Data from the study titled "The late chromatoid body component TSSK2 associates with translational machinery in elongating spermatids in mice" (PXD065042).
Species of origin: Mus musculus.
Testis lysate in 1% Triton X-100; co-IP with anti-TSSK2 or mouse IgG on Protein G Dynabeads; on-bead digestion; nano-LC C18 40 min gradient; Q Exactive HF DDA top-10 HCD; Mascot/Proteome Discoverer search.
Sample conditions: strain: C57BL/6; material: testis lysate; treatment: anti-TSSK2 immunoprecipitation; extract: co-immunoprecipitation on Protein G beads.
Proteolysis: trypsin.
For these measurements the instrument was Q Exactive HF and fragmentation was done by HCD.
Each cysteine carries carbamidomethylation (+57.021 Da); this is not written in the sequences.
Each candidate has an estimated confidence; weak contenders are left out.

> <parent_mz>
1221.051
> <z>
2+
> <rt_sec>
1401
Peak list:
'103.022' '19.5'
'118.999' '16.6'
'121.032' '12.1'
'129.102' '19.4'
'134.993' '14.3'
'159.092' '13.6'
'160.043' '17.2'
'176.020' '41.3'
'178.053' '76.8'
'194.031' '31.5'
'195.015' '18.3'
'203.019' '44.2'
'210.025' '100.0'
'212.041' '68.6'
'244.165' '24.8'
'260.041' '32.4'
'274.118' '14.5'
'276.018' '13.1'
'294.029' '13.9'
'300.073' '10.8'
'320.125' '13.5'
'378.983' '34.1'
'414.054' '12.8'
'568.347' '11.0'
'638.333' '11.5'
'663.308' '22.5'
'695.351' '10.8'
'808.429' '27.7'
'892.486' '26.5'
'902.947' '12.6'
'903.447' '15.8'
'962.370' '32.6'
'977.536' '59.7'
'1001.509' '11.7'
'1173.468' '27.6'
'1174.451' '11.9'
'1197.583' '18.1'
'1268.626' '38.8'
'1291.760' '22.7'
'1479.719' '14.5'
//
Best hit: HTLNTAGISSSQAPNPVDDESWD
Estimated confidence: very likely
Competing matches: n/a
Chemical formula: C102H153N29O41
Theoretical neutral mass: 2440.0779 Da
Share of listed intensity explained: 20%
Bond coverage: 7 of 22
Protein: ATP-dependent RNA helicase DDX4 (Ddx4, Q61496)
Taxon: Mus musculus
Neutral mass: 2440.087 Da
Interpreted peaks: 320.125 y2, 962.370 y8, 1173.468 y10, 638.333 b6, 695.351 b7, 808.429 b8, 1197.583 b12, 1268.626 b13, 1479.719 b15, 159.092 immonium W